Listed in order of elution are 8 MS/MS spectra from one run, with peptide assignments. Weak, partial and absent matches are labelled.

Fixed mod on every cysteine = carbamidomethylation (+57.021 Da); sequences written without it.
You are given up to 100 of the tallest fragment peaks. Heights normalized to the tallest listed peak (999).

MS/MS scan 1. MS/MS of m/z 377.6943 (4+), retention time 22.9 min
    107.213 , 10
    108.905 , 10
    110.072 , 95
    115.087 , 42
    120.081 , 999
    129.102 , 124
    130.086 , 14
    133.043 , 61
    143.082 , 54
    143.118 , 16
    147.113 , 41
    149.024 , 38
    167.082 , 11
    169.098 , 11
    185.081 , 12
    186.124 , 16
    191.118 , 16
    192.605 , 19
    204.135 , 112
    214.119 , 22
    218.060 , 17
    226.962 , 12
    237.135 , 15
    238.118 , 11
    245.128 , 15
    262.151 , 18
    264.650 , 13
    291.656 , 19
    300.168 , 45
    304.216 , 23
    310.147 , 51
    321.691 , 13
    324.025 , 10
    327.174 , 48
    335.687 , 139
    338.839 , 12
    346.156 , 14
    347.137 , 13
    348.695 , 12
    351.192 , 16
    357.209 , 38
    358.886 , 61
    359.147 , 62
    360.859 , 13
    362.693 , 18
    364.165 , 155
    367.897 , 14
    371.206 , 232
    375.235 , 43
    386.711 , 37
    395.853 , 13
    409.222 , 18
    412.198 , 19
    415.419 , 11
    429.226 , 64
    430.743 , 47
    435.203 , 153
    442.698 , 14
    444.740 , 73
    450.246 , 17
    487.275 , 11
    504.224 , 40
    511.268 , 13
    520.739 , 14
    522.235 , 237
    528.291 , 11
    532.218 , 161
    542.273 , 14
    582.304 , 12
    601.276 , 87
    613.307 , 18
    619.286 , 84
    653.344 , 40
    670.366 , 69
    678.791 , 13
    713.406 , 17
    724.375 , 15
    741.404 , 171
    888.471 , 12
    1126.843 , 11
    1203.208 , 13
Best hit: KYHVAAAFPSACGK with an M+1 precursor
Confidence: 0.99
Explained peaks: y_1 at 147.113 | y_2 at 204.135 | y_3 at 364.165 | y_4 at 435.203 | y_5 at 522.235 | y_6 at 619.286 | y_6++ at 310.147 | b_3 at 429.226 | b_4 at 528.291 | b_4++ at 264.650 | b_5++ at 300.168 | b_6 at 670.366 | b_6++ at 335.687 | b_7 at 741.404 | b_7++ at 371.206 | b_8 at 888.471 | b_8++ at 444.740 | y_1-H2O at 129.102 | y_1-NH3 at 130.086 | y_2-H2O at 186.124 | y_3-H2O at 346.156 | y_3-NH3 at 347.137 | y_5-H2O at 504.224 | y_6-H2O at 601.276 | b_3-NH3 at 412.198 | b_4-NH3 at 511.268 | b_5-NH3 at 582.304 | b_5-NH3++ at 291.656 | b_6-NH3 at 653.344 | b_6-NH3++ at 327.174 | b_7-NH3 at 724.375 | b_7-NH3++ at 362.693 | a_7 at 713.406 | internal-AA-CO at 115.087 | internal-AA at 143.082 | internal-AAA at 214.119 | internal-CG at 218.060 | internal-HV at 237.135 | internal-FP at 245.128 | Imm-H at 110.072 | Imm-F at 120.081 | Imm-C(cam) at 133.043

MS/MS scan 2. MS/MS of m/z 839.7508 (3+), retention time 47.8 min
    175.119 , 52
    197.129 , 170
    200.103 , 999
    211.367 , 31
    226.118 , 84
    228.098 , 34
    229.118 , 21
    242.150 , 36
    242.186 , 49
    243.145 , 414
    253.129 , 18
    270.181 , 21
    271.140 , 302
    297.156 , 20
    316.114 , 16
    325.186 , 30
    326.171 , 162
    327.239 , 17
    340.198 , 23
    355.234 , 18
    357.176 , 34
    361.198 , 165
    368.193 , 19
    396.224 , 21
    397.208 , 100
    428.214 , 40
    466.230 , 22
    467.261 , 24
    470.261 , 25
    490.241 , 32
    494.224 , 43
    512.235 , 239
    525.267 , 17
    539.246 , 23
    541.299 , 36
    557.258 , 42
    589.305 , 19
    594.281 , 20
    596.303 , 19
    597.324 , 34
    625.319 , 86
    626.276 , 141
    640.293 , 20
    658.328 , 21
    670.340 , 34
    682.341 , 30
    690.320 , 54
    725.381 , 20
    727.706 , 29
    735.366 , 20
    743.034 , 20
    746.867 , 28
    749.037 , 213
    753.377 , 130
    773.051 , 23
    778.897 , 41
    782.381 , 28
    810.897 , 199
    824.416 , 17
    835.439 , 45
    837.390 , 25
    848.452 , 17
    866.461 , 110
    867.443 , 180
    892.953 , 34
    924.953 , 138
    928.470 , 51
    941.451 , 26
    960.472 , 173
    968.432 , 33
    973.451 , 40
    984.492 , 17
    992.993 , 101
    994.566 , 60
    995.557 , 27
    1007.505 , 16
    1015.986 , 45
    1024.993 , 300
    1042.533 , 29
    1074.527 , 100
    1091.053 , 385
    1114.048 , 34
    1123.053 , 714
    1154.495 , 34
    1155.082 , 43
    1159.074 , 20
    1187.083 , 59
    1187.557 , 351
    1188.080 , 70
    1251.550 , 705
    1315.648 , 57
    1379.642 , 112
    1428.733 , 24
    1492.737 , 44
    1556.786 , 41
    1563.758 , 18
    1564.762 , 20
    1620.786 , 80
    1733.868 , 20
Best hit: AAGAPVEADIGALKPGEMM[+15.9949]TVEWR with an M+2 precursor
Confidence: 0.90
Other possibilities: AAGAPVEADIGALKPGEM[+15.9949]MTVEWR with an M+2 precursor 0.10
The doubt is over which residue is modified.
Explained peaks, assuming the first: y_1 at 175.119 | y_2 at 361.198 | y_3 at 490.241 | y_4 at 589.305 | y_6 at 837.390 | y_7 at 968.432 | y_9 at 1154.495 | y_10 at 1251.550 | y_10++ at 626.276 | y_11 at 1379.642 | y_11++ at 690.320 | y_12 at 1492.737 | y_12++ at 746.867 | y_13 at 1563.758 | y_14 at 1620.786 | y_14++ at 810.897 | y_15 at 1733.868 | y_15++ at 867.443 | y_16++ at 924.953 | y_17++ at 960.472 | y_18++ at 1024.993 | y_19++ at 1074.527 | y_20++ at 1123.053 | y_22++ at 1187.083 | b_3 at 200.103 | b_4 at 271.140 | b_5 at 368.193 | b_6 at 467.261 | b_7 at 596.303 | y_10-CH4SO at 1187.557 | y_10-CH4SO++ at 594.281 | y_11-CH4SO at 1315.648 | y_11-CH4SO++ at 658.328 | y_12-CH4SO at 1428.733 | y_14-CH4SO at 1556.786 | y_14-CH4SO++ at 778.897 | y_15-CH4SO++ at 835.439 | y_16-CH4SO++ at 892.953 | y_17-CH4SO++ at 928.470 | y_18-CH4SO++ at 992.993 | y_18-H2O++ at 1015.986 | y_19-CH4SO++ at 1042.533 | y_20-CH4SO++ at 1091.053 | y_20-H2O++ at 1114.048 | y_22-CH4SO++ at 1155.082 | b_4-H2O at 253.129 | a_4 at 243.145 | a_5 at 340.198 | internal-PV at 197.129 | internal-GAP at 226.118 | internal-VE at 229.118 | internal-IGA at 242.150 | internal-LK at 242.186 | internal-AGAP at 297.156 | internal-EAD at 316.114 | internal-GAPV at 325.186 | internal-PVE at 326.171 | internal-IGAL at 355.234 | internal-ADIG at 357.176 | internal-APVE at 397.208 | internal-PVEAD at 512.235 | internal-PVEADI at 625.319 | y_13 13C at 1564.762

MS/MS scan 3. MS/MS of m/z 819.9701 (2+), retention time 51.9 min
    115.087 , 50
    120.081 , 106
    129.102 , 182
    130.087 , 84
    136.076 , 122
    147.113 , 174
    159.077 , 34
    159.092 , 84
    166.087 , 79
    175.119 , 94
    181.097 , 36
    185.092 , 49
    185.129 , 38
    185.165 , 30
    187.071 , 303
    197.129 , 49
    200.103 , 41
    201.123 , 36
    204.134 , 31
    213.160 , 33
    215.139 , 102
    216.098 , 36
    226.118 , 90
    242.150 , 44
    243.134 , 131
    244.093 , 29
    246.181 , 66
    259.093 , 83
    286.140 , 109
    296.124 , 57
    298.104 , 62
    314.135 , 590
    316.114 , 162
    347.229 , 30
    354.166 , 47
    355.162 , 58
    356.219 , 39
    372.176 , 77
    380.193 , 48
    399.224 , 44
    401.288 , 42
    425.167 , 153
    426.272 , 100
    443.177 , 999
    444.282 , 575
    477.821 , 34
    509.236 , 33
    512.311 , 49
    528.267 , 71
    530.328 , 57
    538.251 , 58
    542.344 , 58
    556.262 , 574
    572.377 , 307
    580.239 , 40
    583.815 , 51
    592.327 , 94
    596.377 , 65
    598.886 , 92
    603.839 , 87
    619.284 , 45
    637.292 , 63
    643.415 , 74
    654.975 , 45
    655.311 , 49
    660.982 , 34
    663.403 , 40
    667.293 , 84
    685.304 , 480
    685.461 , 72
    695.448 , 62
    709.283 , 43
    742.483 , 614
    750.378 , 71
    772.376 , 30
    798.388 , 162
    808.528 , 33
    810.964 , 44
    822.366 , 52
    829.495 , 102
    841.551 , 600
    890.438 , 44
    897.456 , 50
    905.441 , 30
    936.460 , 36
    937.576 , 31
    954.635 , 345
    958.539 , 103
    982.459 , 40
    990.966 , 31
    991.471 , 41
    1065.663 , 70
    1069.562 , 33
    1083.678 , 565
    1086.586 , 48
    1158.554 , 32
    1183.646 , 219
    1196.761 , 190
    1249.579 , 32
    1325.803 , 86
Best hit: [+27.9949]-VGEEIEIVGIKPTVK
Confidence: 0.90
Explained peaks: y_1 at 147.113 | y_2 at 246.181 | y_3 at 347.229 | y_4 at 444.282 | y_5 at 572.377 | y_6 at 685.461 | y_7 at 742.483 | y_8 at 841.551 | y_9 at 954.635 | y_9++ at 477.821 | y_10 at 1083.678 | y_10++ at 542.344 | y_11 at 1196.761 | y_11++ at 598.886 | y_12 at 1325.803 | y_12++ at 663.403 | b_2 at 185.092 | b_3 at 314.135 | b_4 at 443.177 | b_5 at 556.262 | b_6 at 685.304 | b_7 at 798.388 | b_8 at 897.456 | y_1-H2O at 129.102 | y_1-NH3 at 130.087 | y_4-H2O at 426.272 | y_10-H2O at 1065.663 | b_3-H2O at 296.124 | b_4-H2O at 425.167 | b_5-H2O at 538.251 | b_6-H2O at 667.293 | b_9-H2O at 936.460 | a_3 at 286.140 | a_5 at 528.267 | precursor-H2O++ at 810.964 | internal-GE-CO at 159.077 | internal-IV-CO at 185.165 | internal-GE at 187.071 | internal-TV at 201.123 | internal-IV at 213.160 | internal-EI-CO at 215.139 | internal-EI at 243.134 | internal-EE at 259.093 | internal-GEE-H2O at 298.104 | internal-GEE at 316.114 | internal-EEI-H2O at 354.166 | internal-IEI at 356.219 | internal-EEI at 372.176 | internal-EIVG at 399.224

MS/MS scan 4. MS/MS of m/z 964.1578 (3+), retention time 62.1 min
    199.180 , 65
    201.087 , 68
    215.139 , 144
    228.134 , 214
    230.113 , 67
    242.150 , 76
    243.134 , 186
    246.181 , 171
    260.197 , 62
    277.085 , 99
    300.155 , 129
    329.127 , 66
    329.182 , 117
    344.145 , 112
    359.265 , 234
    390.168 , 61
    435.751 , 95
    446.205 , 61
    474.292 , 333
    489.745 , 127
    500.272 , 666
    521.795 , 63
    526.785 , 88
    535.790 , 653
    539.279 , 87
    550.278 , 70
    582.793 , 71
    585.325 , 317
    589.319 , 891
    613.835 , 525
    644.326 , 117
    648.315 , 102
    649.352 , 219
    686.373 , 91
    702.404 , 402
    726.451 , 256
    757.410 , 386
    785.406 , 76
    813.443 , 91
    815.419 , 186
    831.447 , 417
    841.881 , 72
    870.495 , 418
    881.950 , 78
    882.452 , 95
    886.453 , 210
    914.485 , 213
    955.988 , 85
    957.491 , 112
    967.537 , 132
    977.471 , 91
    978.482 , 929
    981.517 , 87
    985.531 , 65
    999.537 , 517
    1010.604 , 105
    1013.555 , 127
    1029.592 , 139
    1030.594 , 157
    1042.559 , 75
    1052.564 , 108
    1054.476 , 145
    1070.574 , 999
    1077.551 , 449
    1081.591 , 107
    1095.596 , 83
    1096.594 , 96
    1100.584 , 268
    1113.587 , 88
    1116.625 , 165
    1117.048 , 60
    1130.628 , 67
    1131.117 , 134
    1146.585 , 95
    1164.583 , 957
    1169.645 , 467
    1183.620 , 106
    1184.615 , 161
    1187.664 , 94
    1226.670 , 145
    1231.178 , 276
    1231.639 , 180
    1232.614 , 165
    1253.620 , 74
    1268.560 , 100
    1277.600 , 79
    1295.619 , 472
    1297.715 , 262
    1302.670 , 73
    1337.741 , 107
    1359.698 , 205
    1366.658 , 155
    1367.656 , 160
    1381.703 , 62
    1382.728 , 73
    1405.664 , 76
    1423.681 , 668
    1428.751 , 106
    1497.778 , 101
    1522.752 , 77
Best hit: LIQAGDADAMLAGGAESTVSPLGIGGFAAAR with an M+3 precursor
Confidence: 0.45
Other possibilities: LIQ[+0.9840]AGDADAMLAGGAESTVSPLGIGGFAAAR with an M+2 precursor 0.15
The extra dalton could be deamidation or an isotope peak.
Explained peaks, assuming the first: y_7 at 649.352 | y_11 at 1029.592 | y_12 at 1116.625 | y_23++ at 1052.564 | y_20-NH3++ at 886.453 | a_2 at 199.180 | precursor-NH3+++ at 957.491 | y_11 13C at 1030.594

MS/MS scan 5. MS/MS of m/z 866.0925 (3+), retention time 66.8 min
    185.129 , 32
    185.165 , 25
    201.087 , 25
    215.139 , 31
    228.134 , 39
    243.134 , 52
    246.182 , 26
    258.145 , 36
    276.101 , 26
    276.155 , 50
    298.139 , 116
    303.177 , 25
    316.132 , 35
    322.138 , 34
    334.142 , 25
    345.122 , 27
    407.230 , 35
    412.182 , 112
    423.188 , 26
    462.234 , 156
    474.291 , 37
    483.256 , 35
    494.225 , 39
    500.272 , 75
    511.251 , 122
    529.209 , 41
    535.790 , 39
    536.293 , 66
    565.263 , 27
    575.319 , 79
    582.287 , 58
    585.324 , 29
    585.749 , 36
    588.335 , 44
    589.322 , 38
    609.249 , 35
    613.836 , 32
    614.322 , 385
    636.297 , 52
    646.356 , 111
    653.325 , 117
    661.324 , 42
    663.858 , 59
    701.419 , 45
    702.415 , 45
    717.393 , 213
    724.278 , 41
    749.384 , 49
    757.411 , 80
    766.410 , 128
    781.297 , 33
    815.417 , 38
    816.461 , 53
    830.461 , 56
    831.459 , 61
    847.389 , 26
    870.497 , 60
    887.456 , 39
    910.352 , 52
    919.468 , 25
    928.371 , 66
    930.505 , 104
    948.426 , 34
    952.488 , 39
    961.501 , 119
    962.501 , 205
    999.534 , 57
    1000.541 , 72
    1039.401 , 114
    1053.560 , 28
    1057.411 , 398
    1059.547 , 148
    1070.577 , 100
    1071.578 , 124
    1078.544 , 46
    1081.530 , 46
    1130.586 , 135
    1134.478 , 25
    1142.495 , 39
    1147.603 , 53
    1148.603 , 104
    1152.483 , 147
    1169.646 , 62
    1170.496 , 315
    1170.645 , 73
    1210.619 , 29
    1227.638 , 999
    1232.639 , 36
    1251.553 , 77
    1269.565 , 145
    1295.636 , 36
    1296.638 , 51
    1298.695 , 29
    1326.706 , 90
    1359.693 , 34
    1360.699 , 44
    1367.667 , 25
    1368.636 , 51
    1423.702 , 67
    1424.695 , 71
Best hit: TGYTGEDGFELVVPAENVAAIWEK with an M+1 precursor
Confidence: 0.99
Explained peaks: y_2 at 276.155 | y_3 at 462.234 | y_4 at 575.319 | y_5 at 646.356 | y_6 at 717.393 | y_7 at 816.461 | y_8 at 930.505 | y_9 at 1059.547 | y_10 at 1130.586 | y_11 at 1227.638 | y_11++ at 614.322 | y_12 at 1326.706 | y_12++ at 663.858 | b_3 at 322.138 | b_4 at 423.188 | b_6 at 609.249 | b_7 at 724.278 | b_8 at 781.297 | b_9 at 928.371 | b_10 at 1057.411 | b_11 at 1170.496 | b_12 at 1269.565 | b_13 at 1368.636 | y_2-H2O at 258.145 | y_11-NH3 at 1210.619 | b_9-H2O at 910.352 | b_10-H2O at 1039.401 | b_11-H2O at 1152.483 | b_12-H2O at 1251.553 | a_11 at 1142.495 | internal-AI at 185.129 | internal-AE at 201.087 | internal-EL-CO at 215.139 | internal-EL at 243.134 | internal-PAE at 298.139 | internal-WE at 316.132 | internal-GFE at 334.142 | internal-PAEN at 412.182 | internal-PAENV at 511.251 | internal-PAENVA at 582.287

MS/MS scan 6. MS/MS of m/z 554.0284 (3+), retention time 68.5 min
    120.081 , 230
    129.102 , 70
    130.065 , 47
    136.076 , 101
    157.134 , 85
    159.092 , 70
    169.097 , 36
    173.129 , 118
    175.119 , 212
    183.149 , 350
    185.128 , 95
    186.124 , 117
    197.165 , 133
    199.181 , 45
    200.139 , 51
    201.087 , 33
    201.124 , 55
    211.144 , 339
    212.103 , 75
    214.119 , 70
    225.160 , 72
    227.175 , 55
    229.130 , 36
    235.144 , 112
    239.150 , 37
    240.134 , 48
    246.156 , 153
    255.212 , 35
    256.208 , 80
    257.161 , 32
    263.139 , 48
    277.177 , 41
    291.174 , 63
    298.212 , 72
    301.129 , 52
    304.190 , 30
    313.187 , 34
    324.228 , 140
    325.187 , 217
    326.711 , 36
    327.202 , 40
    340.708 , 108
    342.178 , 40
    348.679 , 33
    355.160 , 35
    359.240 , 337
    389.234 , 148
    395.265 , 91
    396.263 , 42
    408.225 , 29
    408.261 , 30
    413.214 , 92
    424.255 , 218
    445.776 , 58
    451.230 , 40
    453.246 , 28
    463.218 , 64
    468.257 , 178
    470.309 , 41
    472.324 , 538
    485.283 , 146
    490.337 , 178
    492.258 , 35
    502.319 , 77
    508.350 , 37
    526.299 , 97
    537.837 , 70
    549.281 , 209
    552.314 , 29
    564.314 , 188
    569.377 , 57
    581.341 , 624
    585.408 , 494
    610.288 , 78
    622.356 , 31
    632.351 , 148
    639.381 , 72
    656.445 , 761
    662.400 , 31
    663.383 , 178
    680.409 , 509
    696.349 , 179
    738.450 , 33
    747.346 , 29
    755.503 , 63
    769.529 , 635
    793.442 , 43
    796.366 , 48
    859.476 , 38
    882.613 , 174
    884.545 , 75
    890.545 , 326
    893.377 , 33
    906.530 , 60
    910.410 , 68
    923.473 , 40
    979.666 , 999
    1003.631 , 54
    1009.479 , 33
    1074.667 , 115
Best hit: KQPNLVPLLALLLAR with an M+1 precursor
Confidence: 0.99
Explained peaks: y_1 at 175.119 | y_2 at 246.156 | y_3 at 359.240 | y_4 at 472.324 | y_5 at 585.408 | y_6 at 656.445 | y_7 at 769.529 | y_8 at 882.613 | y_9 at 979.666 | y_9++ at 490.337 | b_2 at 257.161 | b_4 at 468.257 | b_5 at 581.341 | b_5++ at 291.174 | b_6 at 680.409 | b_6++ at 340.708 | b_7++ at 389.234 | b_8 at 890.545 | b_8++ at 445.776 | b_9 at 1003.631 | b_9++ at 502.319 | b_10 at 1074.667 | b_10++ at 537.837 | y_2-NH3 at 229.130 | b_2-H2O at 239.150 | b_2-NH3 at 240.134 | b_2-H2O++ at 120.081 | b_3-NH3++ at 169.097 | b_4-NH3 at 451.230 | b_5-NH3 at 564.314 | b_6-H2O at 662.400 | b_6-NH3 at 663.383 | internal-LA-CO at 157.134 | internal-PL-CO at 183.149 | internal-LA at 185.128 | internal-LL-CO at 199.181 | internal-PL at 211.144 | internal-PN at 212.103 | internal-LL at 227.175 | internal-LLA at 298.212 | internal-PLL at 324.228 | internal-PNL at 325.187 | internal-NLV at 327.202 | internal-PLLA at 395.265 | internal-PNLV at 424.255 | internal-QPNL at 453.246 | internal-PLLAL at 508.350

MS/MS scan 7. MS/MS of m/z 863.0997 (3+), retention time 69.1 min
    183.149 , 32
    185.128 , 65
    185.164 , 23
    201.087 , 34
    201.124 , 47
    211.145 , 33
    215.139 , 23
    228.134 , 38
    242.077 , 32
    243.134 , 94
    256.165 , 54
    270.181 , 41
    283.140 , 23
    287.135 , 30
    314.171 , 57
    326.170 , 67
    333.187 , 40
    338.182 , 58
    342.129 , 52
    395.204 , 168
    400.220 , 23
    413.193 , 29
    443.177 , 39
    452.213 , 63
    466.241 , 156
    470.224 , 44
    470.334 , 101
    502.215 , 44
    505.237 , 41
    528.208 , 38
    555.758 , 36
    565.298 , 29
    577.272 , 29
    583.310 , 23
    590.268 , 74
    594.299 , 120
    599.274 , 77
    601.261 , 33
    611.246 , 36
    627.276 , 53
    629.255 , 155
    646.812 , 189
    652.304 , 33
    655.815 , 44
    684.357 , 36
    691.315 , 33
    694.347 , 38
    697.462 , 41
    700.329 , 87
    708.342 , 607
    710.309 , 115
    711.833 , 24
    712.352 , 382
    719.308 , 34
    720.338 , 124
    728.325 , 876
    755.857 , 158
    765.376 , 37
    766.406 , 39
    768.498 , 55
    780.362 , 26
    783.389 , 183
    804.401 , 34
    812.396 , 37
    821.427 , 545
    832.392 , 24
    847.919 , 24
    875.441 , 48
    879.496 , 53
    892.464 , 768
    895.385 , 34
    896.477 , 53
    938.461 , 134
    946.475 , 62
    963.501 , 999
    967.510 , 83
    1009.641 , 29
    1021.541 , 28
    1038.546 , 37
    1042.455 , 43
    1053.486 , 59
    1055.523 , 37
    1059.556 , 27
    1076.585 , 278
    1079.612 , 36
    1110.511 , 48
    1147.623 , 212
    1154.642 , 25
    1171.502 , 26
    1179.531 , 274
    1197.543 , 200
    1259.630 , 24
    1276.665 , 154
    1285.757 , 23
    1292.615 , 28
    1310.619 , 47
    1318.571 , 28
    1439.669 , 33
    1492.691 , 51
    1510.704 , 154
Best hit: TPDEWVPIDGSLEAIAALNQAGYR with an M+1 precursor
Confidence: 0.85
Other possibilities: PTDEWVPIDGSLEAIAALNQAGYR with an M+1 precursor 0.10
Two adjacent residues could be the other way round.
Explained peaks, assuming the first: y_2 at 338.182 | y_3 at 395.204 | y_4 at 466.241 | y_5 at 594.299 | y_6 at 708.342 | y_7 at 821.427 | y_8 at 892.464 | y_9 at 963.501 | y_10 at 1076.585 | y_11 at 1147.623 | y_12 at 1276.665 | b_4 at 443.177 | b_5 at 629.255 | b_6 at 728.325 | b_8 at 938.461 | b_9 at 1053.486 | b_10 at 1110.511 | b_11 at 1197.543 | b_12 at 1310.619 | b_13 at 1439.669 | b_14 at 1510.704 | y_5-NH3 at 577.272 | y_6-NH3 at 691.315 | y_7-NH3 at 804.401 | y_8-NH3 at 875.441 | y_9-NH3 at 946.475 | y_10-NH3 at 1059.556 | y_12-NH3 at 1259.630 | b_5-H2O at 611.246 | b_6-H2O at 710.309 | b_11-H2O at 1179.531 | b_12-H2O at 1292.615 | b_14-H2O at 1492.691 | a_5 at 601.261 | a_6 at 700.329 | internal-PI-CO at 183.149 | internal-AI at 185.128 | internal-EA at 201.087 | internal-SL at 201.124 | internal-PI at 211.145 | internal-LE-CO at 215.139 | internal-LN at 228.134 | internal-LE at 243.134 | internal-AIA at 256.165 | internal-LEA at 314.171 | internal-PID at 326.170 | internal-PDE at 342.129 | internal-PIDGS at 470.224 | internal-PDEW at 528.208 | internal-PIDGSL at 583.310 | internal-PDEWV at 627.276

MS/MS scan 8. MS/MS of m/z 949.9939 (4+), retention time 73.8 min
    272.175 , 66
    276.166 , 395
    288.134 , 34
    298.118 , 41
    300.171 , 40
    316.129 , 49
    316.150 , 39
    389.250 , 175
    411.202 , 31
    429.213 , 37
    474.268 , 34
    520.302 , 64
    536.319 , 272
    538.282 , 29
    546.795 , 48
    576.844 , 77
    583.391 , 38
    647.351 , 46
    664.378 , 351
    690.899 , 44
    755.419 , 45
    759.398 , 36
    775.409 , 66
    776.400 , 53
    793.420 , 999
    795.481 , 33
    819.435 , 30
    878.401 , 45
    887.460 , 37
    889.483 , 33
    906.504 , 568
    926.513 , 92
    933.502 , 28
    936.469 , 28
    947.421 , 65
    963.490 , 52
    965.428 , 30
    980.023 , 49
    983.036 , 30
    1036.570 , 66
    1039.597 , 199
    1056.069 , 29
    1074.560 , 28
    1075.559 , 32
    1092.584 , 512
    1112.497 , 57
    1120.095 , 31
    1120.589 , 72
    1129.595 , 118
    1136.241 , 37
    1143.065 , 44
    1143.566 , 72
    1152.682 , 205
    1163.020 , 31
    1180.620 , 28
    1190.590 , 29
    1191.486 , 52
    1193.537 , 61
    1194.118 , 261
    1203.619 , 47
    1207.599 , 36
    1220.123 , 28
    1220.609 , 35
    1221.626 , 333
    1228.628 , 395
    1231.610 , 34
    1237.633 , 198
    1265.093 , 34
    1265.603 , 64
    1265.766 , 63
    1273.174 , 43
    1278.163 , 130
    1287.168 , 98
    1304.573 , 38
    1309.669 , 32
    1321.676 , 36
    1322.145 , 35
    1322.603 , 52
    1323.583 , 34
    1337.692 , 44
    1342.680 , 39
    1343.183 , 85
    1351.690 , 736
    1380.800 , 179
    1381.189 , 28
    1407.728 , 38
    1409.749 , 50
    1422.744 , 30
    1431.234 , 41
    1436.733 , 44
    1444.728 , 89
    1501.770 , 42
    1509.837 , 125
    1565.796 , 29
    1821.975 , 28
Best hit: LLLSRPDMLLLDEPTNHLDAESVEWLEQFLTR with an M+3 precursor
Confidence: 0.99
Explained peaks: y_2 at 276.166 | y_3 at 389.250 | y_4 at 536.319 | y_5 at 664.378 | y_6 at 793.420 | y_7 at 906.504 | y_8 at 1092.584 | y_8++ at 546.795 | y_9 at 1221.626 | y_11 at 1407.728 | y_19++ at 1143.065 | y_21++ at 1265.093 | b_5 at 583.391 | b_8 at 926.513 | b_9 at 1039.597 | b_9++ at 520.302 | b_10 at 1152.682 | b_10++ at 576.844 | b_11 at 1265.766 | b_12 at 1380.800 | b_12++ at 690.899 | b_13 at 1509.837 | b_13++ at 755.419 | b_16 at 1821.975 | b_17++ at 980.023 | b_18++ at 1036.570 | b_20++ at 1129.595 | b_21++ at 1194.118 | b_22++ at 1237.633 | b_23++ at 1287.168 | b_24++ at 1351.690 | b_25++ at 1444.728 | b_25+++ at 963.490 | b_27++ at 1565.796 | y_5-NH3 at 647.351 | y_6-H2O at 775.409 | y_6-NH3 at 776.400 | y_7-NH3 at 889.483 | y_8-NH3 at 1075.559 | y_8-NH3++ at 538.282 | y_9-H2O at 1203.619 | b_20-H2O++ at 1120.589 | b_22-H2O++ at 1228.628 | b_23-H2O++ at 1278.163 | b_24-H2O++ at 1342.680 | b_24-NH3++ at 1343.183 | internal-WL-CO at 272.175 | internal-EW-CO at 288.134 | internal-EW-H2O at 298.118 | internal-WL at 300.171 | internal-EW at 316.129 | internal-ESV at 316.150 | internal-EWL-H2O at 411.202 | internal-EWL at 429.213 | y_19++ 13C at 1143.566 | y_21++ 13C at 1265.603

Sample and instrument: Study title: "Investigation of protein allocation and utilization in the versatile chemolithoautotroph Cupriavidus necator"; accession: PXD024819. The analysed material came from Cupriavidus necator H16. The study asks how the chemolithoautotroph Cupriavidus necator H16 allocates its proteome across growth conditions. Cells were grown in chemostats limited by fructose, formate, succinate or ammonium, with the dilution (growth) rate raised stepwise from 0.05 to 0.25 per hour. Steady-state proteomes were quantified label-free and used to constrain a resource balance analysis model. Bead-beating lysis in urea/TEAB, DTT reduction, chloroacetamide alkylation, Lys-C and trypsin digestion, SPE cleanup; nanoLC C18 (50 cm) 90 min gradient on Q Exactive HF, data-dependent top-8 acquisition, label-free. Protease used: trypsin. Tandem mass spectra were obtained on Q Exactive HF by means of HCD fragmentation.